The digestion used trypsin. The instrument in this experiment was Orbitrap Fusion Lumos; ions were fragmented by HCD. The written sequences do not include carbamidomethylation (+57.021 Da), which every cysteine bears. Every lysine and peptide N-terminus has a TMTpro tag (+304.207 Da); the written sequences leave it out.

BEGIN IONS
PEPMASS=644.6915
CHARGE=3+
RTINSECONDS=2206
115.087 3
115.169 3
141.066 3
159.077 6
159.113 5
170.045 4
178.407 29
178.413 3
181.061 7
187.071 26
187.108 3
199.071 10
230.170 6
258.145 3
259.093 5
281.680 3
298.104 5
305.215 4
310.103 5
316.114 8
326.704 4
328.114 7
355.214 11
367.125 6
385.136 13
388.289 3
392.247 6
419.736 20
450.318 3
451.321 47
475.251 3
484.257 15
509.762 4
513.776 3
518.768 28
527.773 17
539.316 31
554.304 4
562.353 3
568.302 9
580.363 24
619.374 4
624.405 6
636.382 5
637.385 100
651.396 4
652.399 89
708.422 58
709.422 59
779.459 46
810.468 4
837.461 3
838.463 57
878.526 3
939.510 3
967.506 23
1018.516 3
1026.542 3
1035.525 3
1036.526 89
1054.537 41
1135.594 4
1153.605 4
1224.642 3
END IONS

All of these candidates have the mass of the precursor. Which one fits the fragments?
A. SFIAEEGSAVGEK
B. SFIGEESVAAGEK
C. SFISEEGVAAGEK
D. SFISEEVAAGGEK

It's B: SFIGEESVAAGEK. A count of matched b and y ions gives 6 for A, 15 for B, 12 for C and 6 for D.

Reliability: near certain
What each peak is:
  637.39 y3
  652.40 b3
  1036.53 b7-H2O
  709.42 b4
  708.42 y4
  838.46 b5
  451.32 y1
  779.46 y5
  1054.54 b7
  539.32 b2
  187.07 internal-GE
  580.36 y2
  967.51 b6
  316.11 internal-GEE
  159.08 internal-GE-CO
  624.41 a3
  392.25 b1
  259.09 internal-EE
  159.11 internal-SV-CO
  298.10 internal-GEE-H2O
  305.22 tag ion
  1153.61 b8
  619.37 y3-H2O
  1135.59 b8-H2O
  810.47 a5
  187.11 internal-SV
  878.53 y6
  258.15 internal-SVA
  562.35 y2-H2O
  1026.54 a7
  939.51 a6
  1224.64 b9
  281.68 y2-H2O 2+